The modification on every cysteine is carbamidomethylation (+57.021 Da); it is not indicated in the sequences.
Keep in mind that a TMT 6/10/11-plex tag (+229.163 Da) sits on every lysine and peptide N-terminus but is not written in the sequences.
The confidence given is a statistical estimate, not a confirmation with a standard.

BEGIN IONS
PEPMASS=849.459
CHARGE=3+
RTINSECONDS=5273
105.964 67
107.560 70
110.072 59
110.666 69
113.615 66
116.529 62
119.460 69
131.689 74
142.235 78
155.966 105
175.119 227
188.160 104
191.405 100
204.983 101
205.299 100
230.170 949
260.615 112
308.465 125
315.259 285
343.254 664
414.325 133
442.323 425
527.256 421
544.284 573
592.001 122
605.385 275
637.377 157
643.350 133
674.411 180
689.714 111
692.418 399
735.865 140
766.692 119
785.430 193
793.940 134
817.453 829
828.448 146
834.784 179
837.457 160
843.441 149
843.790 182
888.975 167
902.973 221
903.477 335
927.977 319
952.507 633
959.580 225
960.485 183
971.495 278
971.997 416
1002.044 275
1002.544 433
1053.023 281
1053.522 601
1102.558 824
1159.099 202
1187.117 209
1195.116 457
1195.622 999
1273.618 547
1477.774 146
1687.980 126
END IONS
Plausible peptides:
- IVYSPVAGTRPSESMVVPGNTR (prob. 99%)
Mods: only the fixed ones
Molecular formula: C108[13C]4H185N30[15N]O34S
Calculated mass: 2545.3525 Da
Intensity explained: 67%
Bonds covered: 12 of 21
Protein: Collagen type XII alpha 1 chain (COL12A1, A0ABI7XGY5)
Organism: Felis catus
Precursor neutral mass: 2545.355 Da
Annotation:
y1	175.12
y5	544.28
y6	643.35
y9	960.49
y12	1273.62
y18^2	927.98
y19^2	971.50
y20^2	1053.02
y21^2	1102.56
b1	343.25
b2	442.32
b3	605.39
b4	692.42
b7	959.58
b10^2	637.38
b13^2	793.94
b14^2	837.46
b15^2	902.97
b16^2	952.51
b17^2	1002.04
y5-17	527.26
b4-18	674.41
b13-17^2	785.43
b14-18^2	828.45
a1	315.26
a2	414.33
tag ion	230.17
b15^2 iso1	903.48
y19^2 iso1	972.00
b17^2 iso1	1002.54
y20^2 iso1	1053.52

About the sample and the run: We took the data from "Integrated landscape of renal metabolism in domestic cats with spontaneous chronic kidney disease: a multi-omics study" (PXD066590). Origin (species): Felis catus. The sample: material: kidney medulla. Proteolysis: trypsin. The instrument was Orbitrap Fusion Lumos.